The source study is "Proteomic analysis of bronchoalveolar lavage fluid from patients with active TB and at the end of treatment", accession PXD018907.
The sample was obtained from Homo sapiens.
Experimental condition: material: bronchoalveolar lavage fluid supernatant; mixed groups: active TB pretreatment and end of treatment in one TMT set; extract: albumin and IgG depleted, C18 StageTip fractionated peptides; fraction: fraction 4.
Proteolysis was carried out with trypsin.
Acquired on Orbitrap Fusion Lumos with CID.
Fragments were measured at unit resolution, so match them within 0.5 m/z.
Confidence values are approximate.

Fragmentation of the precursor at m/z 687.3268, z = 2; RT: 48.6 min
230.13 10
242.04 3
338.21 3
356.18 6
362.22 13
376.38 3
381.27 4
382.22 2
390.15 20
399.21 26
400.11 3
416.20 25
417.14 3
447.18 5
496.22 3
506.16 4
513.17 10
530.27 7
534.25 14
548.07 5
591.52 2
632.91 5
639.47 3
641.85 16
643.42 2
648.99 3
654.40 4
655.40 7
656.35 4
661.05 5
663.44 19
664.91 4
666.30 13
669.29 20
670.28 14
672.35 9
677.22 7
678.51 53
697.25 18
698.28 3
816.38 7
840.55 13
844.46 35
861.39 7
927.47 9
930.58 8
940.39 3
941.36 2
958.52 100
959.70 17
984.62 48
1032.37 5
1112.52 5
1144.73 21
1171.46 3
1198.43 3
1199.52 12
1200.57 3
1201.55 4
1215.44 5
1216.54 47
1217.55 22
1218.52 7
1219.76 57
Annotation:
416.20 → y4
530.27 → y5 +N
677.22 → y6 +F
840.55 → y7 +Y
927.47 → y8 +S
984.62 → y9 +G
390.15 → b1 +(tmt)-C(cam)
447.18 → b2 +G
534.25 → b3 +S
697.25 → b4 +Y
844.46 → b5 +F
958.52 → b6 +N
1112.52 → b8 +PG
1199.52 → b9 +S
399.21 → y4-NH3
513.17 → y5-NH3
940.39 → b6-H2O
362.22 → a1
506.16 → a3
669.29 → a4
816.38 → a5
678.51 → precursor-H2O 2+
400.11 → y4-NH3 iso1
417.14 → y4 iso1
698.28 → b4 iso1
959.70 → b6 iso1
1200.57 → b9 iso1
Ranked matches:
1. (tmt)-C(cam)GSYFNPGSR [99%]
Molecular formula: C56[13C]4H89N16[15N]O18S
Calculated monoisotopic mass: 1372.6397 Da
Precursor mass error: -0.5 ppm
Intensity explained: 59%
Cleavages seen: 8 of 9